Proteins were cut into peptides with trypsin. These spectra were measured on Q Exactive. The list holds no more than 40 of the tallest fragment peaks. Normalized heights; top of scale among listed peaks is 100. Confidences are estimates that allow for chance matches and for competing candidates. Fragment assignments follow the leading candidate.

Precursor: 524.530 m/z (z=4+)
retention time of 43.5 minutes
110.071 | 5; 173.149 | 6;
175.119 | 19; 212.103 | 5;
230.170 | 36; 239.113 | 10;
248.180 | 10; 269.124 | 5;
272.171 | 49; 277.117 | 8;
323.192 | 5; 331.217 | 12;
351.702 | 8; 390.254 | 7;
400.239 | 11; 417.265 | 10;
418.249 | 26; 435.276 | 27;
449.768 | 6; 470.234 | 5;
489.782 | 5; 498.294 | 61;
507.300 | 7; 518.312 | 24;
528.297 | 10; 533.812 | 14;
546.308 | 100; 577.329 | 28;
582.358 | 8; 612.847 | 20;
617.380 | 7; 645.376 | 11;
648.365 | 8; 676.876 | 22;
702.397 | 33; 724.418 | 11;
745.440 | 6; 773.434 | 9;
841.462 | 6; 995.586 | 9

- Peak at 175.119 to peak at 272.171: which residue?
  The spacing comes out at 97.052. That corresponds to proline (P), residue mass 97.053.

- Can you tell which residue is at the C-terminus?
  Residue: arginine (R).

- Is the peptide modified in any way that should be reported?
  Yes. To report: a TMT 6/10/11-plex tag on the N-terminus, a TMT 6/10/11-plex tag on K12 and phosphorylation on S14.

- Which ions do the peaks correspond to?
  y1 175.119; y2 272.171; b1 331.217; b2 418.249; b3 546.308; b4 645.376; b5 702.397; b6 773.434; y4-H3PO4 470.234; y6-H3PO4++ 449.768; y7-H3PO4 995.586; y7-H3PO4++ 498.294; y8-H3PO4++ 533.812; y9-H3PO4++ 577.329; y10-H3PO4++ 612.847; y11-H3PO4++ 648.365; y12-H3PO4++ 676.876; b2-H2O 400.239; b3-H2O 528.297; a2 390.254; a3 518.312; a4 617.380; a6 745.440; whole tag 230.170

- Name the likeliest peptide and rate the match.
  1. (tmt)-TSQVGAASAPAK(tmt)ES(ph)PR, 99%

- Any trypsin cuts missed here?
  Yes, 1; the enzyme did not cut after K12.

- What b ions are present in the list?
  b1, b2, b3, b4, b5 and b6.

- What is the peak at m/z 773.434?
  The ion at m/z 773.434 is b6, corresponding to the first 6 residues (TSQVGA), charge 1+.

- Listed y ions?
  y1 and y2.